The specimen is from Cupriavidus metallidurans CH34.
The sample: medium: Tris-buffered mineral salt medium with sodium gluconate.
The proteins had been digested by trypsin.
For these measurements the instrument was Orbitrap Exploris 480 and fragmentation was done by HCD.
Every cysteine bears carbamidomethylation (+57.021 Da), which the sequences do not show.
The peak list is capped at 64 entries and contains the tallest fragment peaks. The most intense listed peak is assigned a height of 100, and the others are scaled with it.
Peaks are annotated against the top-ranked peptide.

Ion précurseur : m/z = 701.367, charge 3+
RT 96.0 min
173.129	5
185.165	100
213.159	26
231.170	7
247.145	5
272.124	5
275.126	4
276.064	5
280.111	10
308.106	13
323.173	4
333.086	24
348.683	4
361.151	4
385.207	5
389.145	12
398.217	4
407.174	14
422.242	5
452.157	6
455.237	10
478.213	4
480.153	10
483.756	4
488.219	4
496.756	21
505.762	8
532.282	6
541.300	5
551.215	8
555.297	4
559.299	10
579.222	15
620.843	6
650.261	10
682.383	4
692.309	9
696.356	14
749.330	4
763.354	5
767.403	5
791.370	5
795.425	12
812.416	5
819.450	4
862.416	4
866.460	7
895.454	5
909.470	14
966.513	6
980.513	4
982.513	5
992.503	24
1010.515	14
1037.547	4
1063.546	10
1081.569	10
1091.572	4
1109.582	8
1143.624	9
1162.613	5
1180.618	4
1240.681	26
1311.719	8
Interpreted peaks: {"231.17": "y2 +VI", "682.38": "y6", "819.45": "y7 +H", "1143.62": "y10 +PQV", "1240.68": "y11 +P", "620.84": "y11(2+)", "1311.72": "y12 +A", "213.16": "b2 +LV", "385.21": "b4 +GD", "692.31": "b6 +CF", "791.37": "b7 +V", "862.42": "b8 +A", "185.17": "a2", "272.12": "internal VGD", "323.17": "internal PPQ", "333.09": "internal GDC", "407.17": "internal CFV", "422.24": "internal PPQV", "478.21": "internal CFVA", "480.15": "internal GDCF", "559.30": "internal PPQVH", "696.36": "internal PPQVHH"}
Best match: LVGDCFVAPPQVHHVNTVI, confident
Share of listed intensity explained: 48%
Backbone bonds with an ion: 9 of 18
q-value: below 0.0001
Source protein: ABM domain-containing protein (Rmet_4862, Q1LDQ2)
Position in protein: 78-96
Organism: Cupriavidus metallidurans
Neutral mass: 2101.079 Da